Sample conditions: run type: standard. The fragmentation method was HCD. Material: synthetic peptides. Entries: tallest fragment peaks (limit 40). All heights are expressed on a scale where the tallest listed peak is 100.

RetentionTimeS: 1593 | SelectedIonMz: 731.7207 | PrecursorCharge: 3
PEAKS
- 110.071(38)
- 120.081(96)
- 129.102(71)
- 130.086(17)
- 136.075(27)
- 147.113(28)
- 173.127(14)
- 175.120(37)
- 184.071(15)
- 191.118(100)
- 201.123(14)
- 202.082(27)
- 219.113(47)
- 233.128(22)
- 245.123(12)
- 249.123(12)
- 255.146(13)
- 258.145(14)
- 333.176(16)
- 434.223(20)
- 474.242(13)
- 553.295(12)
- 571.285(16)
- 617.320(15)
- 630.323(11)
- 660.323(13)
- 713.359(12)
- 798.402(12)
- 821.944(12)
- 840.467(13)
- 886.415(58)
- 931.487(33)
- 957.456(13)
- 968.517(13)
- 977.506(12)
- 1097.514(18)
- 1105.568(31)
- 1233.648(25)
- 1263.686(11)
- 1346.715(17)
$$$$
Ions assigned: y1 at 147.113 | y3 at 333.176 | y4 at 434.223 | y5 at 571.285 | y7 at 840.467 | y8 at 968.517 | y9 at 1105.568 | y9^2+ at 553.295 | y10 at 1233.648 | y10^2+ at 617.320 | y11 at 1346.715 | y16^2+ at 931.487 | b2 at 219.113 | y1-H2O at 129.102 | y1-NH3 at 130.086 | y2-H2O at 258.145 | y14-H2O^2+ at 821.944 | a2 at 191.118 | internal IS-CO at 173.127 | internal SN-H2O at 184.071 | internal IS at 201.123 | internal SN at 202.082 | immonium H at 110.071 | immonium F at 120.081
Best match: AFISNSNLIQHQRIHTGEK, 99%
Elemental formula: C95H153N31O29
Calculated monoisotopic mass: 2192.1450 Da
Cleavages seen: 11 of 18
Precursor neutral mass: 2192.140 Da
Order not shown by the fragments: A1-F2, S4-L8, R13-I14, G17-E18